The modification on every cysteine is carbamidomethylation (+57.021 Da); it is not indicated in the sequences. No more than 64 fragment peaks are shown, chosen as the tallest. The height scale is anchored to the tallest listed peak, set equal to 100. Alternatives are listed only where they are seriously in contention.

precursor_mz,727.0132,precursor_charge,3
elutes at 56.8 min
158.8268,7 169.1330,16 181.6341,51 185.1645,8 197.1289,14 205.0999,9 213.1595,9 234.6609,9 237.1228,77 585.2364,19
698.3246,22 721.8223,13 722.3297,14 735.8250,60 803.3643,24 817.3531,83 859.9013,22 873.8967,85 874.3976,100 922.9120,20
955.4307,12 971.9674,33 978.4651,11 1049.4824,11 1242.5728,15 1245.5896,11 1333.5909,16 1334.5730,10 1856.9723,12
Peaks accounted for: 169.1330: internal PV-CO | 197.1289: internal PV | 237.1228: y2+ | 585.2364: b5+ | 698.3246: b6+ | 735.8250: b14++ | 817.3531: b15++ | 873.8967: b16++ | 874.3976: b16++ M+1 | 955.4307: b9+ | 971.9674: b18++ | 1333.5909: b13+
Suggested sequence: GQDFHIAGESYAGHYIPVFA (prob. 0.90)
Mods: none
Calculated mass: 2178.0171 Da
Mass error: +0.3 ppm
Intensity explained: 68%
Cleavages seen: 8 of 19
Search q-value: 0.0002
Source protein: Carboxypeptidase Y (PRC1, P00729)
Residues: 248-267
Organism: Saccharomyces cerevisiae
Measured neutral mass: 2178.018 Da

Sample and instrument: Organism(s): Saccharomyces cerevisiae. Sample conditions: strain: BY4741; material: isolated vacuoles; genotype: wild type; time: stationary phase. Cleavage enzyme: trypsin. How were the spectra acquired? On Orbitrap Eclipse, using HCD.